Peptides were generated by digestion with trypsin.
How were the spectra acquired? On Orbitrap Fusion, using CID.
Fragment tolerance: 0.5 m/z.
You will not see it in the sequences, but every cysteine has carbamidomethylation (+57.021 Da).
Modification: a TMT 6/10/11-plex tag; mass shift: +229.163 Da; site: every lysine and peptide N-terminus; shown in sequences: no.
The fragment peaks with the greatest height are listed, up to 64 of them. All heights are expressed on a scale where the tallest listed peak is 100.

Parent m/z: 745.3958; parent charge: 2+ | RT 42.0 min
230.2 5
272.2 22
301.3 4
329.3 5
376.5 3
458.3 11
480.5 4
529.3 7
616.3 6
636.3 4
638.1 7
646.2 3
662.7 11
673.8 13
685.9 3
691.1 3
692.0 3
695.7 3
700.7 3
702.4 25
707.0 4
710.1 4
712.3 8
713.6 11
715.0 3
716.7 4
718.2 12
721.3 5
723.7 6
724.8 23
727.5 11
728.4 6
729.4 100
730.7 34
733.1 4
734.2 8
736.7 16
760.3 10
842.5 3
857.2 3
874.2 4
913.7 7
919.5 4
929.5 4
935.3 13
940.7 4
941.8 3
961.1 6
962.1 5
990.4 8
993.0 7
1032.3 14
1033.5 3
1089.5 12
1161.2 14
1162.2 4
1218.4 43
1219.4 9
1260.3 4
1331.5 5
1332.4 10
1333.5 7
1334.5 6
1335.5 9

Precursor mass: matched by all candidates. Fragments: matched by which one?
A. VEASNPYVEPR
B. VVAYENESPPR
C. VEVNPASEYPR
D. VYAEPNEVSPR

It's A: VEASNPYVEPR. The matched b and y ions number 14 for A, 5 for B, 6 for C and 7 for D.

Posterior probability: 99%
Fragment assignments: y2 272.2; y6 760.3; y7 874.2; y9 1032.3; y10 1161.2; b1 329.3; b2 458.3; b3 529.3; b4 616.3; b7 990.4; b8 1089.5; b9 1218.4; y5-NH3 646.2; y7-NH3 857.2; b5-H2O 712.3; a1 301.3; a5 702.4; y10 M+1 1162.2; b9 M+1 1219.4